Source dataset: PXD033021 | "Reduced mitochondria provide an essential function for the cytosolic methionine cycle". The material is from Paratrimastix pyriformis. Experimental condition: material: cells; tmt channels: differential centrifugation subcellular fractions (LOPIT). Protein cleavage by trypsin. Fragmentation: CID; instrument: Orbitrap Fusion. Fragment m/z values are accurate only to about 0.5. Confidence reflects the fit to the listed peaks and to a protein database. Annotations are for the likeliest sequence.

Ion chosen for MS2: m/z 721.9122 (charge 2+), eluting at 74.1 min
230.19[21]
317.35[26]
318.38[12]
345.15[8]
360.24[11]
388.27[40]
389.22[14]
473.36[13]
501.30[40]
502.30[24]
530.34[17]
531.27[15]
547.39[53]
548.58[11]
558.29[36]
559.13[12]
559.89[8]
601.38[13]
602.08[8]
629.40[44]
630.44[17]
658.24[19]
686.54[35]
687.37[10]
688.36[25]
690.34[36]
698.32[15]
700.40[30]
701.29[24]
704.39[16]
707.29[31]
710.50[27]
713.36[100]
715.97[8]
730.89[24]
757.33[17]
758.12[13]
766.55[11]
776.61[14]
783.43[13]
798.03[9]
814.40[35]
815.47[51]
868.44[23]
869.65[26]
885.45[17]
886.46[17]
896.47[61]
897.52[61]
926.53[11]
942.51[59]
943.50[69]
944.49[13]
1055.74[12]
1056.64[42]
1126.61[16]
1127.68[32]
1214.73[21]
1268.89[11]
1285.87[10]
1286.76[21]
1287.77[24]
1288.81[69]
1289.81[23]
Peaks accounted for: {"547.39": "y5", "757.33": "y7 +PL", "814.40": "y8 +G", "885.45": "y9 +A", "942.51": "y10 +G", "1055.74": "y11 +L", "1126.61": "y12 +A", "317.35": "b1 +(+229.16)-S", "388.27": "b2 +A", "501.30": "b3 +L", "558.29": "b4 +G", "629.40": "b5 +A", "686.54": "b6 +G", "783.43": "b7 +P", "896.47": "b8 +L", "1268.89": "b12", "345.15": "y3-H2O", "360.24": "a2", "473.36": "a3", "601.38": "a5", "530.34": "a4 or y5-NH3", "713.36": "precursor-H2O++", "389.22": "b2 13C", "548.58": "y5 13C", "559.13": "b4 13C", "630.44": "b5 13C", "687.37": "b6 13C"}
Assignment: (+229.16)-SALGAGPLPSSTR
Conf.: 99%
Calculated monoisotopic mass: 1441.8092 Da
Precursor error: +0.5 ppm
Intensity explained: 45%
Bonds covered: 9 of 12
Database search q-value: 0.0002
Residues the ladder does not order: P9-T12